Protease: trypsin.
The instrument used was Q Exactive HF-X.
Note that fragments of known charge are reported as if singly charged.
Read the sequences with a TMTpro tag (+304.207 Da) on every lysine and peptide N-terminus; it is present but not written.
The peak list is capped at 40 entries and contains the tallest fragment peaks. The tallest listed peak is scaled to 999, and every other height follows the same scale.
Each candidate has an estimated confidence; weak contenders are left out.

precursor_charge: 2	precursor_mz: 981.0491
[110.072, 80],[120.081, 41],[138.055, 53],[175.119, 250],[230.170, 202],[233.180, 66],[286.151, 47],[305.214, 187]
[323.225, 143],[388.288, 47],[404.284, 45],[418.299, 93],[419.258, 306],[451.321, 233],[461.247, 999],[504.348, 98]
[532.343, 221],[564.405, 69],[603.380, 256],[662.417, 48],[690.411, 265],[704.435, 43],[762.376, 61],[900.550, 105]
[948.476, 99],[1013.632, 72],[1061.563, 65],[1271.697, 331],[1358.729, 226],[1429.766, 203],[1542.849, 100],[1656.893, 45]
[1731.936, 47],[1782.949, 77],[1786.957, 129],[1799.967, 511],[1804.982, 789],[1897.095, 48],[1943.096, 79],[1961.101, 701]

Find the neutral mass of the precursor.
Take the m/z, subtract 1.00728, multiply what remains by 2, and you get 1960.084 Da.

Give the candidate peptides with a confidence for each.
{"NLASPLLSVSVDGTQR": 0.99}

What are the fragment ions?
y1 = 175.119 | y2-17 = 286.151 | tag ion = 305.214 | b1 = 419.258 | y4 = 461.247 | a2 = 504.348 | b2 = 532.343 | b3 = 603.380 | a4 = 662.417 | b4 = 690.411 | y7 = 762.376 | b6 = 900.550 | y9 = 948.476 | b7 = 1013.632 | y10 = 1061.563 | y12 = 1271.697 | y13 = 1358.729 | y14 = 1429.766 | y15 = 1542.849 | parent = 1961.101

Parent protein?
Propionyl-CoA carboxylase alpha chain, mitochondrial (PCCA, P05165), residues 597 to 612.

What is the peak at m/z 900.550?
Peak m/z 900.550 -> b6: the first 6 residues (NLASPL), charge 1+.